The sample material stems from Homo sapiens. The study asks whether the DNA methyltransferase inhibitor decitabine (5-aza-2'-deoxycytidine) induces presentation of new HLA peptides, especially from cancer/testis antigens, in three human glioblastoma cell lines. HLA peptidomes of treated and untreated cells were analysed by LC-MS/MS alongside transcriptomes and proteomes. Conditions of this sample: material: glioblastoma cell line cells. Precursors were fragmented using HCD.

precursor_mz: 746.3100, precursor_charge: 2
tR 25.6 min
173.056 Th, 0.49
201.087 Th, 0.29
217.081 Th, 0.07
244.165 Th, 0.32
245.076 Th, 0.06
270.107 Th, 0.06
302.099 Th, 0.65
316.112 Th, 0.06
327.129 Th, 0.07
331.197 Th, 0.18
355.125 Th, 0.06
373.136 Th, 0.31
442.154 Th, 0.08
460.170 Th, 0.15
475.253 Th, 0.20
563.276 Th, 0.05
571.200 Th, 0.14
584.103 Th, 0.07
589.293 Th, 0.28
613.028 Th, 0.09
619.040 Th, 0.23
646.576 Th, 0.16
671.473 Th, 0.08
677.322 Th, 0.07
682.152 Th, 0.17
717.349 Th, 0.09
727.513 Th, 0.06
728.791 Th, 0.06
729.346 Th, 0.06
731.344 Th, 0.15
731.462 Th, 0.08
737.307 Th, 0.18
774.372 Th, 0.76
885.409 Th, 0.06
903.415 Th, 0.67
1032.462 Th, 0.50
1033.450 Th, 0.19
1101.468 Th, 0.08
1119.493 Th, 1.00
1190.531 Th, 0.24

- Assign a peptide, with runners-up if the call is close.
  GDEASEEGQNGSSPK 0.90

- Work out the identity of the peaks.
  244.165 -> y(2), 331.197 -> y(3), 475.253 -> y(5), 589.293 -> y(6), 717.349 -> y(7), 774.372 -> y(8), 903.415 -> y(9), 1032.462 -> y(10), 1119.493 -> y(11), 1190.531 -> y(12), 173.056 -> b(2), 302.099 -> b(3), 373.136 -> b(4), 460.170 -> b(5), 885.409 -> y(9)-H2O, 1101.468 -> y(11)-H2O, 355.125 -> b(4)-H2O, 442.154 -> b(5)-H2O, 571.200 -> b(6)-H2O, 737.307 -> precursor-H2O++, 201.087 -> internal EA, 217.081 -> internal SE, 245.076 -> internal DE, 316.112 -> internal DEA